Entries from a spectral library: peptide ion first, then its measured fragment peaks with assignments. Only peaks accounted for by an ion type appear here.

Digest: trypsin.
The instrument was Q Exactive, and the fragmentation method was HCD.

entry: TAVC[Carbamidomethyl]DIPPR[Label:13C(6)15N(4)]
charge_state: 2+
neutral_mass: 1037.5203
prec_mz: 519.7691
peakList:
  133.043: 16  # imm(C(cam))
  145.097: 64  # a2
  173.092: 100  # b2
  185.128: 37  # y1
  232.112: 7  # internal-VC[Carbamidomethyl]-CO
  260.106: 12  # internal-VC[Carbamidomethyl]
  272.160: 11  # b3
  276.066: 21  # internal-C[Carbamidomethyl]D
  282.181: 13  # y2
  375.134: 16  # internal-VC[Carbamidomethyl]D
  379.233: 86  # y3
  384.192: 11  # y6 2+
  389.149: 6  # internal-C[Carbamidomethyl]DI
  492.318: 70  # y4
  607.344: 36  # y5
  767.376: 72  # y6
  866.444: 28  # y7
Estimated probability: 99%

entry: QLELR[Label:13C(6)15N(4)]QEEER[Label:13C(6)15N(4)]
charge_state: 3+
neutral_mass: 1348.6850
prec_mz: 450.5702
peakList:
  101.072: 21  # a1
  102.056: 61  # imm(E)
  185.128: 49  # y1
  214.155: 16  # a2
  225.123: 16  # b2-NH3
  314.170: 43  # y2
  433.715: 27  # y6 2+
  443.213: 20  # y3
  444.567: 100  # precursor-H2O 3+
  490.258: 63  # y7 2+
  545.774: 30  # y8-H2O 2+
  554.779: 70  # y8 2+
  611.323: 21  # y9 2+
Estimated probability: 99%